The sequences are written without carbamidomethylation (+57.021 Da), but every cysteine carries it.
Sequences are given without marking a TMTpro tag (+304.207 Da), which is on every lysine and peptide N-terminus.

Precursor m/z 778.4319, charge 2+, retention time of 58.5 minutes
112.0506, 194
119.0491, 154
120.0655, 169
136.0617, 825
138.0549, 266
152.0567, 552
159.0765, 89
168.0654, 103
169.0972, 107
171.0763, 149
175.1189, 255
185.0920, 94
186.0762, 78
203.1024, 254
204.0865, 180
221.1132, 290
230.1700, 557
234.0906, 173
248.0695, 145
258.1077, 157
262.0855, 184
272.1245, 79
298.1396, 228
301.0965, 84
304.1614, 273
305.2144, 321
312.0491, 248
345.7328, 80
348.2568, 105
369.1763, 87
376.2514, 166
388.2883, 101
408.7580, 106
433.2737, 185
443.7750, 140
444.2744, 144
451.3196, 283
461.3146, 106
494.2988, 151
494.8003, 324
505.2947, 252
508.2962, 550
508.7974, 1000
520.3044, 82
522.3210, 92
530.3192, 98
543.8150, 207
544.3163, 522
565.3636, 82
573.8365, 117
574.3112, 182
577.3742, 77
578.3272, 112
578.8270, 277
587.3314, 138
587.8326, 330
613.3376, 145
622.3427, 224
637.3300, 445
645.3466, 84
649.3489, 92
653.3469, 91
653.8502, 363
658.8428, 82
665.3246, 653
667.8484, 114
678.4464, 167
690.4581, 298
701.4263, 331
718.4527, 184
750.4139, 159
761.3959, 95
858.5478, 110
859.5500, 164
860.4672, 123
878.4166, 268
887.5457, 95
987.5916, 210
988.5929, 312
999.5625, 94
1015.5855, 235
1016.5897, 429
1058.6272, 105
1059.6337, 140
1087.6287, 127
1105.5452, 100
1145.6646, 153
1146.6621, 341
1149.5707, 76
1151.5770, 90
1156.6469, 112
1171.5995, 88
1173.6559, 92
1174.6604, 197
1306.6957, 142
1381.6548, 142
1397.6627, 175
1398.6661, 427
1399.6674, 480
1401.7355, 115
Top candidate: QSENDLNK
Probability correct: 90%
PTMs: only the fixed ones | Chemical formula: C53[13C]14H112N14[15N]4O23 | Theoretical neutral mass: 1554.8499 Da | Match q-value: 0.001 | Residues whose order the peaks leave open: N4-D5
Assigned peaks: [(305.21, "intact tag"), (433.27, "b1"), (451.32, "y1"), (520.30, "b2"), (565.36, "y2"), (649.35, "b3"), (678.45, "y3"), (878.42, "b5"), (1105.55, "b7")]

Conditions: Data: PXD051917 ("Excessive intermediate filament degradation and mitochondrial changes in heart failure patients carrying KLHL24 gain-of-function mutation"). Biological source: Homo sapiens. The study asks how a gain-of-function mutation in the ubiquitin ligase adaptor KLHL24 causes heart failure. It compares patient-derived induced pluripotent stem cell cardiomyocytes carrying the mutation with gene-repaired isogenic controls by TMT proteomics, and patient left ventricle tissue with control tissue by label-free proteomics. Enzyme: trypsin. Measured on Orbitrap Exploris 480 (HCD).